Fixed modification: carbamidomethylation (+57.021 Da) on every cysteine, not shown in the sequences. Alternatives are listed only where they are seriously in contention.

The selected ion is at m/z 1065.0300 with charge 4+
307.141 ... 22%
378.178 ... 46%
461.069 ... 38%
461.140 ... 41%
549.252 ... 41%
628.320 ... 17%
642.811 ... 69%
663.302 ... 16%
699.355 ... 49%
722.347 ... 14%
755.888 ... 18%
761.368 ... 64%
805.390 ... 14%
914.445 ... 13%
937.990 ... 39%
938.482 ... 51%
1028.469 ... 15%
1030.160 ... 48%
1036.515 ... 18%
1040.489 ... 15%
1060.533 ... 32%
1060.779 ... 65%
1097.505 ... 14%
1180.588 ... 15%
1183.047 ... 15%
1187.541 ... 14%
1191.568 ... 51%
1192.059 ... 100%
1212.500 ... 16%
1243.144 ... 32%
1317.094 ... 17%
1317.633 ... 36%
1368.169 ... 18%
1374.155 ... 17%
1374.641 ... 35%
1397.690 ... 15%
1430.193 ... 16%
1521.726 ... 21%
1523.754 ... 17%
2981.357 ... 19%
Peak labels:
y2: 307.141
y3: 378.178
y9^2+: 549.252
y5: 628.320
y11^2+: 663.302
y6: 699.355
b7: 722.347
y13^2+: 761.368
b17^2+: 937.990
precursor-NH3^4+: 1060.533
precursor-NH3^4+ isotope: 1060.779
y9: 1097.505
y22-NH3^2+: 1183.047
y22^2+: 1191.568
y22^2+ isotope: 1192.059
b24^2+: 1243.144
b26^2+: 1368.169
b13: 1397.690
y26^2+: 1430.193
y13: 1521.726
Candidates, best first:
1. PPQEAAQFTSQVIILNHPGQISAGYSPVIDCHTAHIACK isolated at M+1, 85%
2. another sequence or form, 15%
Modifications: only the fixed ones
Theoretical neutral mass: 4255.0943 Da
Bonds covered: 11 of 38
Protein's organism: Homo sapiens
Neutral mass: 4256.091 Da (M+1 peak)

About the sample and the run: Species: Homo sapiens. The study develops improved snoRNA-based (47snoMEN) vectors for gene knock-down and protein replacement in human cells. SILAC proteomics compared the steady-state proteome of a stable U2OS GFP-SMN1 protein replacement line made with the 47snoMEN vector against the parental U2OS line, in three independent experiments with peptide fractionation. Sample details: strain: U2OS; material: whole cell lysate; method: SILAC (light vs heavy arginine), Q Exactive Top10 DDA. Fragmentation | HCD.